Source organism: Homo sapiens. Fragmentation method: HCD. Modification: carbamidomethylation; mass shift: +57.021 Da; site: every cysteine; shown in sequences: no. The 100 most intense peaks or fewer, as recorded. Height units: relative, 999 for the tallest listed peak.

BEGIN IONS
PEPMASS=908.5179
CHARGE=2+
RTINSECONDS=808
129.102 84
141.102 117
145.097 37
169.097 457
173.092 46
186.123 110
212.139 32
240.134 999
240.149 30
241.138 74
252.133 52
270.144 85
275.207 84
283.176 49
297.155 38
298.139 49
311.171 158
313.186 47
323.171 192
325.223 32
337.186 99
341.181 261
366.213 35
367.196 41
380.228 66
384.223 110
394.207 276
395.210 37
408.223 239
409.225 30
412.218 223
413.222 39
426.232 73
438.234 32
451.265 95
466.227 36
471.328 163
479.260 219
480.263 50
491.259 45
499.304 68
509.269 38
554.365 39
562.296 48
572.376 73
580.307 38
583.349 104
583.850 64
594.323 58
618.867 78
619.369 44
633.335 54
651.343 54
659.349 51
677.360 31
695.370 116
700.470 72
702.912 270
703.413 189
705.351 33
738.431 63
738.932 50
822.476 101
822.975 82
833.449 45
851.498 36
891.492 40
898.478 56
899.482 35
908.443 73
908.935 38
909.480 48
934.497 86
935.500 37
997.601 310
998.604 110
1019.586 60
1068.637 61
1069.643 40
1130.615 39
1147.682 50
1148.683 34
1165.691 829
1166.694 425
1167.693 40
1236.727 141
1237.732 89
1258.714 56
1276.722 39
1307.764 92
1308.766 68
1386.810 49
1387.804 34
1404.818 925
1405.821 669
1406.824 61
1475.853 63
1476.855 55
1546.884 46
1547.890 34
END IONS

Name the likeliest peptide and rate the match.
TAPAAPAAPAPAEKTPVKK, probability 99%

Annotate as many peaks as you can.
129.10 (y1-18), 141.10 (internal AP-28), 145.10 (a2), 169.10 (internal AP), 173.09 (b2), 240.13 (internal APA), 241.14 (internal APA isotope), 252.13 (b3-18), 270.14 (b3), 275.21 (y2), 298.14 (internal PAE), 311.17 (internal APAA), 313.19 (a4), 323.17 (b4-18), 325.22 (internal PVK), 337.19 (internal PAAP), 341.18 (b4), 384.22 (a5), 394.21 (b5-18), 395.21 (b5-18 isotope), 408.22 (internal PAAPA), 409.23 (internal PAAPA isotope), 412.22 (b5), 413.22 (b5 isotope), 426.23 (internal PAEK), 466.23 (internal PAPAE), 471.33 (y4), 479.26 (internal PAAPAA), 480.26 (internal PAAPAA isotope), 491.26 (b6-18), 499.30 (y9^2), 509.27 (b6), 554.37 (y5-18), 562.30 (b7-18), 572.38 (y5), 580.31 (b7), 583.35 (y11^2), 583.85 (y11^2 isotope), 594.32 (internal PAPAEK), 618.87 (y12^2), 619.37 (y12^2 isotope), 633.34 (b8-18), 651.34 (b8), 700.47 (y6), 702.91 (y14^2), 703.41 (y14^2 isotope), 738.43 (y15^2), 738.93 (y15^2 isotope), 822.48 (y17^2), 822.98 (y17^2 isotope), 898.48 (b11-18), 899.48 (b11-18 isotope), 997.60 (y9), 998.60 (y9 isotope), 1068.64 (y10), 1069.64 (y10 isotope), 1147.68 (y11-18), 1148.68 (y11-18 isotope), 1165.69 (y11), 1166.69 (y11 isotope), 1167.69 (y11 2nd isotope), 1236.73 (y12), 1237.73 (y12 isotope), 1307.76 (y13), 1308.77 (y13 isotope), 1386.81 (y14-18), 1387.80 (y14-18 isotope), 1404.82 (y14), 1405.82 (y14 isotope), 1406.82 (y14 2nd isotope), 1475.85 (y15), 1476.86 (y15 isotope), 1546.88 (y16), 1547.89 (y16 isotope)

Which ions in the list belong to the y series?
y2, y4, y5, y6, y9, y10, y11, y12, y13, y14, y15, y16 and y17.